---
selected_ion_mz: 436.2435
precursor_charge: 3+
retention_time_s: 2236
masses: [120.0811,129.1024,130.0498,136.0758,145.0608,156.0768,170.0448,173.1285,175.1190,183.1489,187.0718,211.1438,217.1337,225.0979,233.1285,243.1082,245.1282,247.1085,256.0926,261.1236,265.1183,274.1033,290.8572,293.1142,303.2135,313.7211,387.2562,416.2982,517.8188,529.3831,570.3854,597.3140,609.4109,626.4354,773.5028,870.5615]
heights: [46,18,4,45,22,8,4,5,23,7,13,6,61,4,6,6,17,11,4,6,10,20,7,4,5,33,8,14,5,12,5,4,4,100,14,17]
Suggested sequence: SGEYPFPLIKR
Confidence: confident
Runners-up: none found
Mods: none
Matched intensity: 86%
Cleavages seen: 9 of 10
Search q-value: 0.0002
Source protein: Medium-chain specific acyl-CoA dehydrogenase, mitochondrial (Acadm, P45952)
Protein positions: 70-80
Neutral mass: 1305.709 Da
Fragment assignments: [(120.0811, "F immonium"), (136.0758, "Y immonium"), (145.0608, "b2+"), (175.1190, "y1+"), (183.1489, "PL-CO internal"), (187.0718, "GE internal"), (211.1438, "PL internal"), (217.1337, "PF-CO internal"), (233.1285, "YP-CO internal"), (245.1282, "PF internal"), (256.0926, "b3-H2O+"), (261.1236, "YP internal"), (265.1183, "EY-CO internal"), (274.1033, "b3+"), (293.1142, "EY internal"), (303.2135, "y2+"), (313.7211, "y5++"), (387.2562, "y6++"), (416.2982, "y3+"), (529.3831, "y4+"), (609.4109, "y5-NH3+"), (626.4354, "y5+"), (773.5028, "y6+"), (870.5615, "y7+")]

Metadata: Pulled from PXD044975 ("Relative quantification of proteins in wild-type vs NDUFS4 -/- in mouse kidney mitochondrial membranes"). The sample is from Mus musculus. Proteins were proteolysed with trypsin. Acquisition details: instrument Q Exactive HF, fragmentation HCD.